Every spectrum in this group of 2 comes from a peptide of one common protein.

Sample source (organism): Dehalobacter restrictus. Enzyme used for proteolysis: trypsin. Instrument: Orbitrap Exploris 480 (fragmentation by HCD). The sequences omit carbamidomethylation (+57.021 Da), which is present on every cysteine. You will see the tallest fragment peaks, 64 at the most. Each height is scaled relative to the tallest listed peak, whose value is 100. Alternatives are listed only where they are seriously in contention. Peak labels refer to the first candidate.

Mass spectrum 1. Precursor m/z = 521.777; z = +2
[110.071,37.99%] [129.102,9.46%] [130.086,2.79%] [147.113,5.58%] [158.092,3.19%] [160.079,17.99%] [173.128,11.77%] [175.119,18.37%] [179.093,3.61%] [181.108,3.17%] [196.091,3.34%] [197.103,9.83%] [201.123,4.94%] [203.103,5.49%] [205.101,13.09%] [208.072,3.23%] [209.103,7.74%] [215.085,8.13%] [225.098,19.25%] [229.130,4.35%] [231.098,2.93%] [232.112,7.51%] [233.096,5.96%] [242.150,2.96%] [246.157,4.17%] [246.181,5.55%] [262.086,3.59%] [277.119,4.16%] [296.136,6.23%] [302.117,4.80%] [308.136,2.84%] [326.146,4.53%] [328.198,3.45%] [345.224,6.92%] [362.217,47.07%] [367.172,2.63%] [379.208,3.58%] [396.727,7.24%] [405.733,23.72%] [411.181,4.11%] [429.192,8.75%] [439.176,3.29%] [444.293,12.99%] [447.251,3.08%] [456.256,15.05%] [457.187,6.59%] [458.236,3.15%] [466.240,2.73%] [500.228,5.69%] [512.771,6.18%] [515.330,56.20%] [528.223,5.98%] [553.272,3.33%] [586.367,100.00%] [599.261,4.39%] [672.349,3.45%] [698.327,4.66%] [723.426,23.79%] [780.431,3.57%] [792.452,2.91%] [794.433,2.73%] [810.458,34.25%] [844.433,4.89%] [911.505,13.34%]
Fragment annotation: {"110.07": "imm(H)", "158.09": "y1-NH3", "175.12": "y1", "181.11": "internal-HA-CO", "197.10": "internal-SH-CO", "205.10": "a2", "209.10": "internal-HA", "215.09": "b2-H2O", "225.10": "internal-SH", "229.13": "y2-NH3", "233.10": "b2", "242.15": "internal-AAV", "246.16": "y2", "296.14": "internal-SHA", "302.12": "b3-H2O", "308.14": "internal-TSH-H2O", "326.15": "internal-TSH", "328.20": "y3-NH3", "345.22": "y3", "362.22": "y7²⁺", "367.17": "internal-SHAA", "379.21": "internal-HAAV", "396.73": "y8-H2O²⁺", "405.73": "y8²⁺", "429.19": "a4", "439.18": "b4-H2O", "444.29": "y4", "447.25": "y9-H2O²⁺", "456.26": "y9²⁺", "457.19": "b4", "500.23": "a5", "512.77": "p-H2O²⁺", "515.33": "y5", "528.22": "b5", "586.37": "y6", "599.26": "b6", "698.33": "b7", "723.43": "y7", "792.45": "y8-H2O", "810.46": "y8", "911.51": "y9"}
Sequence: MTSHAAVVAR
Posterior probability: 99%
Also possible: none

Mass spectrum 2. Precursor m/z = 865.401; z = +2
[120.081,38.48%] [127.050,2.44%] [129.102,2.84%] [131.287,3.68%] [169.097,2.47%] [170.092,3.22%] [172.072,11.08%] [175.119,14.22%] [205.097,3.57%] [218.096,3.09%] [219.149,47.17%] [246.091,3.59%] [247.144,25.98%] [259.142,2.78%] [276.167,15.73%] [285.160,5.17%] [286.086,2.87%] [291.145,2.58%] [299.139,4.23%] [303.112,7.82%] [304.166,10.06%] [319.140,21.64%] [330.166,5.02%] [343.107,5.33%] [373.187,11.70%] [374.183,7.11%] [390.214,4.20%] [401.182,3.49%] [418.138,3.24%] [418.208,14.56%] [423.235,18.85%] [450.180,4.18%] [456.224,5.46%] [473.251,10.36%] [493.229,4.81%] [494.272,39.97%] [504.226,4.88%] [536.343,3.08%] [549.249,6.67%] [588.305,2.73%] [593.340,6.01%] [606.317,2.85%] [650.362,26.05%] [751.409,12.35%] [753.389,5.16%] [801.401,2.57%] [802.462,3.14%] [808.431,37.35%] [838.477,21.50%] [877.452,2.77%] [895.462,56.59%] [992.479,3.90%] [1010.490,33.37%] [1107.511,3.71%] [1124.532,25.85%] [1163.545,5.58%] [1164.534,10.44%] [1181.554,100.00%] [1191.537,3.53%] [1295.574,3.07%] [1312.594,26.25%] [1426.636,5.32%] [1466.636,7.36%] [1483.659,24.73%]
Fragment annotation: {"120.08": "imm(F)", "172.07": "internal-GN", "175.12": "y1", "205.10": "internal-FG", "218.10": "internal-NM-CO", "219.15": "a2", "246.09": "internal-NM", "247.14": "b2", "259.14": "y2-NH3", "276.17": "y2", "303.11": "internal-GNM", "304.17": "b3", "319.14": "internal-FGN", "390.21": "a4", "401.18": "b4-NH3", "418.14": "internal-MGND", "418.21": "b4", "423.24": "y3", "450.18": "internal-FGNM", "494.27": "y4", "549.25": "b5", "593.34": "y5", "650.36": "y6", "751.41": "y7", "808.43": "y8", "877.45": "y9-H2O", "895.46": "y9", "992.48": "y10-H2O", "1010.49": "y10", "1107.51": "y11-NH3", "1124.53": "y11", "1163.55": "y12-H2O", "1164.53": "y12-NH3", "1181.55": "y12", "1295.57": "y13-NH3", "1312.59": "y13", "1426.64": "y14", "1466.64": "y15-NH3", "1483.66": "y15"}
Sequence: VFGNMGNDSGTGVAFTR
Posterior probability: 99%
Also possible: none

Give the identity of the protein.
Pyruvate, phosphate dikinase (GQ588_03370, A0A857DGC1).

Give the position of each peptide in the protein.
VFGNMGNDSGTGVAFTR (244-260), MTSHAAVVAR (451-460).

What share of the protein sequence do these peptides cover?
The protein has 887 residues and they cover 27 of them (3%).